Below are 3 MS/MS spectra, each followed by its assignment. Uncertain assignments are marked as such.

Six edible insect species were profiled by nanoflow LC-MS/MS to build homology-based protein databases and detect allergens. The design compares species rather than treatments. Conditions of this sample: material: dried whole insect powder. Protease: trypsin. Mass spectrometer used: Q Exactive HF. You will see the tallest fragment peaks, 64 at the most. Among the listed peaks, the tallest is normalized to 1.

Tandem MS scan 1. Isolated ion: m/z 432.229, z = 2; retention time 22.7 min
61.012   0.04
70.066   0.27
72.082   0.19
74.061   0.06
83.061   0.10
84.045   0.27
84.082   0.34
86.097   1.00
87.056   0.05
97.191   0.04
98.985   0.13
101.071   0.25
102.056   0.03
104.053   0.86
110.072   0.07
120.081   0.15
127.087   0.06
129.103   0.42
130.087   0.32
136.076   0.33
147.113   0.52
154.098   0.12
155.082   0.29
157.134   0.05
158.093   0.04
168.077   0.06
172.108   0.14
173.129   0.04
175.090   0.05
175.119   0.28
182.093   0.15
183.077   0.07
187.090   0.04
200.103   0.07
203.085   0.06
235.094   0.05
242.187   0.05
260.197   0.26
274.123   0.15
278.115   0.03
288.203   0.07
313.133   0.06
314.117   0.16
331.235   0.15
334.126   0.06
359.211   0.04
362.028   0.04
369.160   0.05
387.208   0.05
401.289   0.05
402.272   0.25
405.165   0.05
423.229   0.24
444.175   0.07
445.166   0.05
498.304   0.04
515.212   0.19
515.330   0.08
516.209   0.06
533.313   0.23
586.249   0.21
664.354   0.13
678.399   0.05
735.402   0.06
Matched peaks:
* 86.097 = imm. L/I
* 104.053 = imm. M
* 147.113 = y1
* 129.103 = y1-H2O
* 84.082 = imm. K-NH3
* 130.087 = y1-NH3
* 84.045 = imm. Q-NH3
* 260.197 = y2
* 101.071 = a1
* 402.272 = y4
* 533.313 = y5
* 586.249 = b6-H2O
* 515.212 = b5-H2O
* 314.117 = b3-NH3
* 331.235 = y3
* 182.093 = b2-H2O
* 274.123 = MAA internal
* 172.108 = a2
* 664.354 = y6
* 444.175 = b4-H2O
* 183.077 = b2-NH3
* 200.103 = b2
* 334.126 = AMM internal
* 203.085 = AM internal
* 313.133 = b3-H2O
* 387.208 = MAAL internal
* 405.165 = AMMA internal
* 242.187 = y2-H2O
* 175.090 = AM-CO internal
Top candidate: QAMMAALK (99%)
Theoretical neutral mass: 862.4405 Da; Share of listed intensity explained: 66%; Bonds covered: 6 of 7; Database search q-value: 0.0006; Residues the ladder does not order: Q1-A2

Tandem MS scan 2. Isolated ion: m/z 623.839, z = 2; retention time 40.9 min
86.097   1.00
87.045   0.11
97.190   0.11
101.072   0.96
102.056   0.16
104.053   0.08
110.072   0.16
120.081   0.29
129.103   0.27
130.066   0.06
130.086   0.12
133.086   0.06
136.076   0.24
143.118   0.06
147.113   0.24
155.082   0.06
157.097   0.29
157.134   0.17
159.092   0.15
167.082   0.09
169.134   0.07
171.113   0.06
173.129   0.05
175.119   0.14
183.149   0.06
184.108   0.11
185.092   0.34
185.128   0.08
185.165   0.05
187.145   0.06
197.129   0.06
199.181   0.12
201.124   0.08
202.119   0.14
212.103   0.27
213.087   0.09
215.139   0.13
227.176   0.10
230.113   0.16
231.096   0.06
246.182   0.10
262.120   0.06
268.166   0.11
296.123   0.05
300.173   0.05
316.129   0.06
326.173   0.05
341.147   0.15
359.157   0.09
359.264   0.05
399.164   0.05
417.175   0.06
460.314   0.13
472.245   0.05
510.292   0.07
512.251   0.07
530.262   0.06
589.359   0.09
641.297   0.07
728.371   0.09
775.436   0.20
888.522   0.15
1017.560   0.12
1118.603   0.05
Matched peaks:
* 86.097 = imm. L/I
* 101.072 = a1
* 212.103 = b2-H2O
* 129.103 = y1-H2O
* 147.113 = y1
* 775.436 = y6
* 230.113 = b2
* 102.056 = imm. E
* 159.092 = imm. W
* 341.147 = b3-H2O
* 888.522 = y7
* 202.119 = a2
* 215.139 = TI internal
* 460.314 = y4
* 1017.560 = y8
* 130.086 = y1-NH3
* 246.182 = y2
* 359.157 = b3
* 589.359 = y5
* 213.087 = TE-H2O internal
* 187.145 = TI-CO internal
* 530.262 = TELW internal
* 231.096 = TE internal
* 197.129 = TI-H2O internal
* 417.175 = WET internal
* 316.129 = WE internal
* 399.164 = WET-H2O internal
* 1118.603 = y9
* 472.245 = b4
* 359.264 = y3
* 300.173 = LW internal
Top candidate: [Carbamidomethyl]-ATELWETIVK (85%)
Theoretical neutral mass: 1245.6605 Da; Share of listed intensity explained: 60%; Bonds covered: 9 of 9; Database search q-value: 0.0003; Residues the ladder does not order: none

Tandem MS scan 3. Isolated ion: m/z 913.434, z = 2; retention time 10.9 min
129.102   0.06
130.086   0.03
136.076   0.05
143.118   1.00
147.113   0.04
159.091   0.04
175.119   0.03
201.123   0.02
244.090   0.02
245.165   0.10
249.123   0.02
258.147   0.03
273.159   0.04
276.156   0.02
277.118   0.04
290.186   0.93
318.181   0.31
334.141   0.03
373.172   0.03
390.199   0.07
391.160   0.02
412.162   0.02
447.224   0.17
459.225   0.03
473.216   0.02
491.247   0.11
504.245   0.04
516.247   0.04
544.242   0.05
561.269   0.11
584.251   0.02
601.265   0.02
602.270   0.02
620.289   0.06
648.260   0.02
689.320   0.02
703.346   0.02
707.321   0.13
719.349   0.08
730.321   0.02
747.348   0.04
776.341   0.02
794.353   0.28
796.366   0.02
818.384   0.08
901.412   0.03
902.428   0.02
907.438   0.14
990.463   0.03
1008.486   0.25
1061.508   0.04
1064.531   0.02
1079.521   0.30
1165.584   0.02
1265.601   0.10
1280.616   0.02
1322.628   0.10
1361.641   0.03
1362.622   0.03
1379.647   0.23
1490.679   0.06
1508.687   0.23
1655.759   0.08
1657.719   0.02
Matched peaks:
* 143.118 = a1
* 290.186 = a2
* 318.181 = b2
* 1079.521 = y10
* 794.353 = y7
* 1008.486 = y9
* 1508.687 = y14
* 1379.647 = y13
* 447.224 = b3
* 907.438 = y8
* 707.321 = y6
* 491.247 = y4
* 561.269 = b5
* 1265.601 = y11
* 1322.628 = y12
* 1655.759 = y15
* 818.384 = b7
* 719.349 = a6
* 390.199 = y3
* 620.289 = y5
* 1490.679 = y14-H2O
* 129.102 = y1-H2O
* 159.091 = imm. W
* 747.348 = b6
* 277.118 = FE internal
* 147.113 = y1
* 1061.508 = y10-H2O
* 504.245 = b4
* 258.147 = y2-H2O
* 1361.641 = y13-H2O
* 373.172 = y3-NH3
* 1362.622 = y13-NH3
* 334.141 = FEG internal
* 130.086 = y1-NH3
* 276.156 = y2
* 249.123 = FE-CO internal
* 776.341 = y7-H2O
* 201.123 = LS internal
* 391.160 = FEGG internal
Top candidate: [Carbamidomethyl]-LFEGGWATLSSETNEK (65%)